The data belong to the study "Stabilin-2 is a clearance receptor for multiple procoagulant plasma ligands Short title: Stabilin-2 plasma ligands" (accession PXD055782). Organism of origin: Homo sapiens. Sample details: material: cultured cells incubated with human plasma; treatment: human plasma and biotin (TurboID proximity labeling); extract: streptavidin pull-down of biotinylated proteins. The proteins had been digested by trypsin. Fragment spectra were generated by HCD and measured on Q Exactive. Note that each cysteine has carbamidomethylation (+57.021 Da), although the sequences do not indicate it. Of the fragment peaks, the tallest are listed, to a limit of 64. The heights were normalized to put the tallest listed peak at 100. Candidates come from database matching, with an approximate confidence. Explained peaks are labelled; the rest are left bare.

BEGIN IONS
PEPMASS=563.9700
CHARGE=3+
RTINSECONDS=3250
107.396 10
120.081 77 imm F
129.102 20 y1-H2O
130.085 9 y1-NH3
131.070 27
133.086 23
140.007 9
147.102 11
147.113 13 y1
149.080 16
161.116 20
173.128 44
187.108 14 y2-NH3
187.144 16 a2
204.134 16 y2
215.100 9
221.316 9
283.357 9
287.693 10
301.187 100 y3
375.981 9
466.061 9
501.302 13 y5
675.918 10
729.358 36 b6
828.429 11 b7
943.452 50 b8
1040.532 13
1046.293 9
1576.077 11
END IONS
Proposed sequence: TLRDWGVDVFTVPGK - high, 99%
Modifications: none; Molecular formula: C78H120N20O22; Monoisotopic mass: 1688.8886 Da; Precursor error: -0.3 ppm; Matched intensity: 59%; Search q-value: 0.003; Taxon: Escherichia coli; Observed mass: 1688.888 Da; Specificity: one end was not made by the enzyme; Residues the ladder does not order: T1-G6, V9-F10, T11-V12